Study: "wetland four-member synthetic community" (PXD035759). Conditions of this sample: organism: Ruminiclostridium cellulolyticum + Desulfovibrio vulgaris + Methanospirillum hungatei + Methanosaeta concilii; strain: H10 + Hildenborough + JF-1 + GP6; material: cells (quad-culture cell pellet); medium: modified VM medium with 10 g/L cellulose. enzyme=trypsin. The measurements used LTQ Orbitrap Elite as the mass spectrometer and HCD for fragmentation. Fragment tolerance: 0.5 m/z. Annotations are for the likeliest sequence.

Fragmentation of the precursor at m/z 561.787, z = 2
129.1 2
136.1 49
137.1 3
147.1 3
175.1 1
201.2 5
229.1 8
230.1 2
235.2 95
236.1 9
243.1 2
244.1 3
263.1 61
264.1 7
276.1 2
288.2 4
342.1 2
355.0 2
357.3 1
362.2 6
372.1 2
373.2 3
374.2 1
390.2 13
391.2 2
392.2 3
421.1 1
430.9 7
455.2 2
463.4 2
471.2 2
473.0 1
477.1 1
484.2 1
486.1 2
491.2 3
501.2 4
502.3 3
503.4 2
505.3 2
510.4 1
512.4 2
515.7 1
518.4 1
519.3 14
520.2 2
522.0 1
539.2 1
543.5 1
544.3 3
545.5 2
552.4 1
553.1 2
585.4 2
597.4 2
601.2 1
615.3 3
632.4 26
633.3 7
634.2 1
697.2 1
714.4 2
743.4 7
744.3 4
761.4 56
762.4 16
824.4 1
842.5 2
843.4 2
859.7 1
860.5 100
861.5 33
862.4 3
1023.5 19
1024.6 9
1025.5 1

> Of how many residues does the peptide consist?
Number of residues: 9.

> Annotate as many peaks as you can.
{"y1-H2O+": 129.1, "immonium Y": 136.1, "y1+": 147.1, "a2+": 235.2, "b2+": 263.1, "b3+": 362.2, "y3-NH3+": 373.2, "y3-NH3+ iso1": 374.2, "y3+": 390.2, "y3+ iso1": 391.2, "y7++": 430.9, "b4+": 491.2, "y4-H2O+": 501.2, "y8++": 512.4, "y4+": 519.3, "y4+ iso1": 520.2, "y5-NH3+": 615.3, "y5+": 632.4, "y5+ iso1": 633.3, "y6-H2O+": 743.4, "y6+": 761.4, "y6+ iso1": 762.4, "y7-NH3+": 843.4, "y7+": 860.5, "y7+ iso1": 861.5, "y8+": 1023.5, "y8+ iso1": 1024.6}

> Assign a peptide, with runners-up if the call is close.
VYVEIENEK, probability 99%

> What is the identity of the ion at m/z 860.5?
m/z: 860.5 | Ion: y7+ | Description: the last 7 residues (VEIENEK), charge 1+

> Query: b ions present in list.
b2, b3 and b4.

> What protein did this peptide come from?
RNA polymerase, sigma 28 subunit, FliA/WhiG (Ccel_2022, B8I3M5, Ruminiclostridium cellulolyticum), residues 112 to 120.